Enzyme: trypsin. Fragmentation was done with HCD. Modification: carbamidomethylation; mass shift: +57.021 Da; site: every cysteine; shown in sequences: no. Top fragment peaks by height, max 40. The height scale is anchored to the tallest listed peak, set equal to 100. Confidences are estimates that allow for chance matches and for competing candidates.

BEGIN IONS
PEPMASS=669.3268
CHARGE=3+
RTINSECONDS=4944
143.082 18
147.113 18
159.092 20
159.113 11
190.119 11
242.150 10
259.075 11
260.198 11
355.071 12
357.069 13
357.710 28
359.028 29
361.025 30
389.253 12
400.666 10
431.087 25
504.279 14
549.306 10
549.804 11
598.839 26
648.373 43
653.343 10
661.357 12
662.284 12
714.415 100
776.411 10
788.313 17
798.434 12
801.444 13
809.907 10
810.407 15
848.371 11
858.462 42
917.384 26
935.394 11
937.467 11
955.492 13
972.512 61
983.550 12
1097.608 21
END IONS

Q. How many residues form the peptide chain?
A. Its length is 18 residues.

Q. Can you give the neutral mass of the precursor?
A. Neutral mass = 3 × (m/z − 1.00728) = 2004.959 Da.

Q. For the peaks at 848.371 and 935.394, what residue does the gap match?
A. That is a gap of 87.023, so it matches serine (S) (residue mass 87.032).

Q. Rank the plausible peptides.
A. QM[Oxidation]GVTEWSVNGSPIDTLR
Posterior probability: 0.99

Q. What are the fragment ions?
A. y3+ at 389.253 | y4+ at 504.279 | y6+ at 714.415 | y6++ at 357.710 | y7+ at 801.444 | y8+ at 858.462 | y9+ at 972.512 | b6+ at 662.284 | b7+ at 848.371 | b8+ at 935.394 | y9-NH3+ at 955.492 | b2-NH3+ at 259.075 | b8-H2O+ at 917.384 | immonium W at 159.092

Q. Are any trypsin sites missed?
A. Zero missed sites.

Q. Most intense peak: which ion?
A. The annotation at m/z 714.415 is y6+, which stands for the last 6 residues (PIDTLR), charge 1+.